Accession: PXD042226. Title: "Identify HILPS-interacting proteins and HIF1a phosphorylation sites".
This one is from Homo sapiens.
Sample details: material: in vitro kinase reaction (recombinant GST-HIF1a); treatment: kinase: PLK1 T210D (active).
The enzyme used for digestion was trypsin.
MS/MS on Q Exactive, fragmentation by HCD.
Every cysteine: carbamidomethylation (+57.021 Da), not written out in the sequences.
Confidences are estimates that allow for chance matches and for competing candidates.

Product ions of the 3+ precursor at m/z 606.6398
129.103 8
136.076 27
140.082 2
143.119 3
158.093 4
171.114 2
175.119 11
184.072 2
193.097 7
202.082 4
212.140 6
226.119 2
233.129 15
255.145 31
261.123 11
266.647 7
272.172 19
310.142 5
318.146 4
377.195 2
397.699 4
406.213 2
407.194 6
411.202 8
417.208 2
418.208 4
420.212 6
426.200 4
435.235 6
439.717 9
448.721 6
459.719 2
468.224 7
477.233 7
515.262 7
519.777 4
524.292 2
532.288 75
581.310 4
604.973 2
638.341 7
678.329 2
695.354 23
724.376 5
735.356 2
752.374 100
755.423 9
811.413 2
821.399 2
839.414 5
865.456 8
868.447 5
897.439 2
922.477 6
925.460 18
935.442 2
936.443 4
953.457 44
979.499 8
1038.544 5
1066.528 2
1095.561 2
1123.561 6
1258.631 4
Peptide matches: no confident match
Measured neutral mass: 1816.898 Da